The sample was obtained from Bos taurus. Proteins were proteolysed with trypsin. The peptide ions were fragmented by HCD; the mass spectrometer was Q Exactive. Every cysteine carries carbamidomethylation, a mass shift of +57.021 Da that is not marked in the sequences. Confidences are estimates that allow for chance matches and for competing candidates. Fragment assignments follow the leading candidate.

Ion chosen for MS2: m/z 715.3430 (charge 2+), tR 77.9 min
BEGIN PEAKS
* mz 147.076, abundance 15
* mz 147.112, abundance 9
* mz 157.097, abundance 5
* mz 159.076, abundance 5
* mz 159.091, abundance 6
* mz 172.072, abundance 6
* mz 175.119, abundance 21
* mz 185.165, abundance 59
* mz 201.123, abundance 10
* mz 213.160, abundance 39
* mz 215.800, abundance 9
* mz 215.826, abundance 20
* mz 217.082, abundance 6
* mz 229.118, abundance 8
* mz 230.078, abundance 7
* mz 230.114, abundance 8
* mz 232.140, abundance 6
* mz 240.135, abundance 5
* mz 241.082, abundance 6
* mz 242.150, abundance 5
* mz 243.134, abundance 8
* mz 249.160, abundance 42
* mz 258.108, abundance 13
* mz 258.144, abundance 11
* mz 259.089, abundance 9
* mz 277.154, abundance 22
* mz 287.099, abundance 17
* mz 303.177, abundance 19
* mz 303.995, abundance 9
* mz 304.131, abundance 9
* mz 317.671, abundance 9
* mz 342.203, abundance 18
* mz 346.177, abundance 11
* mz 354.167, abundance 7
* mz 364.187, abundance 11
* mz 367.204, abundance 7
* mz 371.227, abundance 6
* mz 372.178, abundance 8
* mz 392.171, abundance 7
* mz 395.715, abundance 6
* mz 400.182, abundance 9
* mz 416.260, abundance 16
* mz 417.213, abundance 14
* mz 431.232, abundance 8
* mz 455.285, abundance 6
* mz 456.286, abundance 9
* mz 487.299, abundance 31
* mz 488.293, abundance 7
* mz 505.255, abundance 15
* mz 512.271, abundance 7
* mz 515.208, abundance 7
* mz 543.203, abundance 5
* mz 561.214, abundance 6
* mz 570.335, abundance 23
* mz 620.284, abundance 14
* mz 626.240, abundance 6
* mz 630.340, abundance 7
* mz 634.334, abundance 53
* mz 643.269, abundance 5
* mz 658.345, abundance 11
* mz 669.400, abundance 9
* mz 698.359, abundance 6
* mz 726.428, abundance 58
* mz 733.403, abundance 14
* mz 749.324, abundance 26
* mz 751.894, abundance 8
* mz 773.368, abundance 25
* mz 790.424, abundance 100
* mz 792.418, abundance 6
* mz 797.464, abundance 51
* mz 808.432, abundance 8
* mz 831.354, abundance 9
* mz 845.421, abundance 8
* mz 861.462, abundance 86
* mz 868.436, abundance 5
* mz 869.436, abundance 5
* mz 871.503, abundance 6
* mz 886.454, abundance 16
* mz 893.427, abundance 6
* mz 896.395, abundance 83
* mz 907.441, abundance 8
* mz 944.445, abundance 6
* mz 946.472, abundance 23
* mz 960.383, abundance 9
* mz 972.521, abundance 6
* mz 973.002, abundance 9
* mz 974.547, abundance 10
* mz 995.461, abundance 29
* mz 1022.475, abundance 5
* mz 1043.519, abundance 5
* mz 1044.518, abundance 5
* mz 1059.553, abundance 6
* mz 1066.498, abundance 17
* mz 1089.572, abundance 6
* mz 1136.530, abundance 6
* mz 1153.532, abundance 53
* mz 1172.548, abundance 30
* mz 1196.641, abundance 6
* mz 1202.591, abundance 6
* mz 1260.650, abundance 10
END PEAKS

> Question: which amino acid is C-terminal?
R, arginine.

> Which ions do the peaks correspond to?
  175.119 y1 +R
  232.140 y2 +G
  392.171 y3 +C
  505.255 y4 +I
  620.284 y5 +D
  749.324 y6 +E
  896.395 y7 +F
  995.461 y8 +V
  1066.498 y9 +A
  1153.532 y10 +S
  277.154 b2 +LY
  364.187 b3 +S
  346.177 b3-H2O
  417.213 b4-H2O
  249.160 a2
  240.135 int(SAV-H2O)
  258.144 int(SAV)

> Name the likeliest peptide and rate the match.
LYSAVFEDICGR
Estimated confidence: confident, 99%
Probably mixed in: VIESTQDLGNDLAGVM[Oxidation]ALQR, charge 3, m/z 716.03; its peaks: b2 213.160, y2 303.177, b3 342.203, y3 416.260, y4 487.299, y5 634.334, b6 658.345, y6 733.403, b7 773.368, y7 790.424, y8 861.462, b8 886.454, y9 974.547, y10 1089.572, b11 1172.548